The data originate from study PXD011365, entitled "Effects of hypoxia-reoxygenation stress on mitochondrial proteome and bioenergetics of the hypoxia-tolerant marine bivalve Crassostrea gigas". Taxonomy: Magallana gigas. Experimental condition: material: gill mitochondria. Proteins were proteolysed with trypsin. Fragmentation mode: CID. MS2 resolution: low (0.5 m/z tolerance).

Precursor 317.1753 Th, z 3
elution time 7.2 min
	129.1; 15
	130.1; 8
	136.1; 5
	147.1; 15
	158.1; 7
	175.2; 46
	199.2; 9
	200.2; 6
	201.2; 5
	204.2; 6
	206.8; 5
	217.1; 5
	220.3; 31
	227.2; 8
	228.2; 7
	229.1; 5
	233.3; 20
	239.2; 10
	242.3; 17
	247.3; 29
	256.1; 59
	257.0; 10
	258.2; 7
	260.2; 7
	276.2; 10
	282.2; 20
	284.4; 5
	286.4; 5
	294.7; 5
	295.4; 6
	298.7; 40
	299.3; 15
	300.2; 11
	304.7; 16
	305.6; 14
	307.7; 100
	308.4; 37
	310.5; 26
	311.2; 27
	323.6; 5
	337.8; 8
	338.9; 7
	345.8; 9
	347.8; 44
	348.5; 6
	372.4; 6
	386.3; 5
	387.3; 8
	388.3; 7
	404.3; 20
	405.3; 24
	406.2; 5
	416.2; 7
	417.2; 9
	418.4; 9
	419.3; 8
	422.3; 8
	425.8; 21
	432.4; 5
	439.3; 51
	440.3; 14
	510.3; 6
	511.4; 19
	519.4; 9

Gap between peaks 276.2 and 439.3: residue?
It works out to 163.1, which fits tyrosine (Y) (residue mass 163.1).

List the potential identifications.
* VRPSAYEK - 99%

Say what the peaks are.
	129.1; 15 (?)
	130.1; 8 (?)
	136.1; 5 (Imm-Y)
	147.1; 15 (y_1)
	158.1; 7 (?)
	175.2; 46 (?)
	199.2; 9 (?)
	200.2; 6 (?)
	201.2; 5 (?)
	204.2; 6 (?)
	206.8; 5 (?)
	217.1; 5 (?)
	220.3; 31 (y_3++)
	227.2; 8 (?)
	228.2; 7 (?)
	229.1; 5 (?)
	233.3; 20 (?)
	239.2; 10 (b_2-NH3)
	242.3; 17 (?)
	247.3; 29 (?)
	256.1; 59 (?)
	257.0; 10 (?)
	258.2; 7 (?)
	260.2; 7 (?)
	276.2; 10 (y_2)
	282.2; 20 (?)
	284.4; 5 (?)
	286.4; 5 (?)
	294.7; 5 (?)
	295.4; 6 (?)
	298.7; 40 (?)
	299.3; 15 (y_5++)
	300.2; 11 (?)
	304.7; 16 (?)
	305.6; 14 (?)
	307.7; 100 (?)
	308.4; 37 (?)
	310.5; 26 (?)
	311.2; 27 (p-H2O+++)
	323.6; 5 (?)
	337.8; 8 (b_6++)
	338.9; 7 (?)
	345.8; 9 (?)
	347.8; 44 (y_6++)
	348.5; 6 (?)
	372.4; 6 (?)
	386.3; 5 (?)
	387.3; 8 (?)
	388.3; 7 (?)
	404.3; 20 (?)
	405.3; 24 (?)
	406.2; 5 (?)
	416.2; 7 (?)
	417.2; 9 (?)
	418.4; 9 (?)
	419.3; 8 (?)
	422.3; 8 (y_3-NH3 or b_4-H2O)
	425.8; 21 (y_7++)
	432.4; 5 (?)
	439.3; 51 (y_3)
	440.3; 14 (?)
	510.3; 6 (y_4)
	511.4; 19 (b_5)
	519.4; 9 (?)

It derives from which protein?
Filamin-C (CGI_10003521, K1PW06), residues 1601 to 1608; number of other genes with the same peptide: 1.

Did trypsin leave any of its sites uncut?
There are none.